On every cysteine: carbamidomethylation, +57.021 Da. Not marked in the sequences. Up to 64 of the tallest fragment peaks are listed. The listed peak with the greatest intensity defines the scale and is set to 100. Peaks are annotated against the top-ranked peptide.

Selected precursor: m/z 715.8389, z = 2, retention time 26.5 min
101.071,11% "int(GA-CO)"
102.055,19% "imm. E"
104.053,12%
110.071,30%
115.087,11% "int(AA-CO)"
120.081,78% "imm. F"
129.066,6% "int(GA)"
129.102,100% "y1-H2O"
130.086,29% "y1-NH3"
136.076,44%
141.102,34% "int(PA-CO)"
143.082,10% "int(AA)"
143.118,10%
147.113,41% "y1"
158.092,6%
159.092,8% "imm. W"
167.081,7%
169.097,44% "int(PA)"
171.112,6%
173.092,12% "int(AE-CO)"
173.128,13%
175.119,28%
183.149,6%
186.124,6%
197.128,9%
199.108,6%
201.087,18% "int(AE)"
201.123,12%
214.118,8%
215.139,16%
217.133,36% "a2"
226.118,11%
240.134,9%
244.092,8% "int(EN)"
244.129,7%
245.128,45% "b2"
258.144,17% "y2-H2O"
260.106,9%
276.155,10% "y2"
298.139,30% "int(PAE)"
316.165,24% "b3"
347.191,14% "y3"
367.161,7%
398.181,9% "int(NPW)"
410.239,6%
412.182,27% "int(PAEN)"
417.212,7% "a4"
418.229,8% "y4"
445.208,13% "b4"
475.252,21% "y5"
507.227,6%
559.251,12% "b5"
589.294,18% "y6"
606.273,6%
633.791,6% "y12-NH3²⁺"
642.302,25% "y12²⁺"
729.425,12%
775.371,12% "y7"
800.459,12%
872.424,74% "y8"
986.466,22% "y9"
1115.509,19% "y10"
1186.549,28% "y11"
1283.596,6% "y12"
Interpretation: FPAENPWNGAAEK, 0.99
Error: +0.4 ppm; Explained intensity: 75%; Bond coverage: 12 of 12; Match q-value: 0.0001; Protein: 30S ribosomal protein S1 (rps1, C7GDH9); Location: 261-273; Organism: Roseburia intestinalis

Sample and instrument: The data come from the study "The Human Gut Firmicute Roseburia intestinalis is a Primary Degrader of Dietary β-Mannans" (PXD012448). Organism(s): Roseburia intestinalis L1-82. Experimental condition: strain: L1-82; genome: PRJNA30005; medium: YCFA with 0.5% glucose; time: mid-exponential phase. The peptides come from proteins digested with trypsin. Tandem mass spectra were obtained on Q Exactive by means of HCD fragmentation.